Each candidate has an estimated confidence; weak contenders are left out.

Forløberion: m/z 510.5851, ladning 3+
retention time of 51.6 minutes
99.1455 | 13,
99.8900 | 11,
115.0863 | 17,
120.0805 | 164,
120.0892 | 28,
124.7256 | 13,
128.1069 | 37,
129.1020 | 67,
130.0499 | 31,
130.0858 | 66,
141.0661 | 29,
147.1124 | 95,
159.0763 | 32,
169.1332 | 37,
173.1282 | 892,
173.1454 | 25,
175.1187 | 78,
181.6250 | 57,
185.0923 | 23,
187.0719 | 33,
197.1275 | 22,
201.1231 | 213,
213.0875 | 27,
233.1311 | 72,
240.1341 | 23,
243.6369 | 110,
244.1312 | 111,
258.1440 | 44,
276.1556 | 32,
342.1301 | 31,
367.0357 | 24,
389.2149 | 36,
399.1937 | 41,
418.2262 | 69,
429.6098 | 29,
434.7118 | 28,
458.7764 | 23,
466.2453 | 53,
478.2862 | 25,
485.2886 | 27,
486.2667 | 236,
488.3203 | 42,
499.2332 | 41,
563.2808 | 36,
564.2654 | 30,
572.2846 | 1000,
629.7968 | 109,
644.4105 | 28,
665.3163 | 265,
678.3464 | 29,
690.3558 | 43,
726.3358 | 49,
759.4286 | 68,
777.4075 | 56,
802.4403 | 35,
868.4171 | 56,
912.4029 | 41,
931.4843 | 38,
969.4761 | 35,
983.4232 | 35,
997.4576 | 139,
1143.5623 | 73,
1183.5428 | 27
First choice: SLADPDELRDAAEK
Certainty: firm, 99%
Theoretical neutral mass: 1528.7369 Da | Precursor error: -2.2 ppm | Matched intensity: 62% | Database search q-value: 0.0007 | Termini: one end was not made by the enzyme | Residues whose order the peaks leave open: S1-L2, P5-D6, L8-D10
Fragment assignments: 147.11 -> y1; 276.16 -> y2; 418.23 -> y4; 802.44 -> y7; 931.48 -> y8; 466.25 -> y8^2; 1143.56 -> y10; 572.28 -> y10^2; 629.80 -> y11^2; 665.32 -> y12^2; 201.12 -> b2; 129.10 -> y1-H2O; 130.09 -> y1-NH3; 258.14 -> y2-H2O; 563.28 -> y10-H2O^2; 173.13 -> a2; 159.08 -> int AD-CO; 185.09 -> int DP-CO; 187.07 -> int AD; 213.09 -> int DP; 342.13 -> int PDE; 726.34 -> int PDELRD

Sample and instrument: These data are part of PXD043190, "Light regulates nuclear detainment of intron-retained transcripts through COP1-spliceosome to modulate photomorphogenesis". Species sampled: Arabidopsis thaliana. Sample details: genotype: DCS2 overexpression (YFP tag); treatment: immunoprecipitation bait DCS2 (YFP tag). Proteolytic enzyme: trypsin. Fragmentation by HCD; spectra measured on Orbitrap Fusion.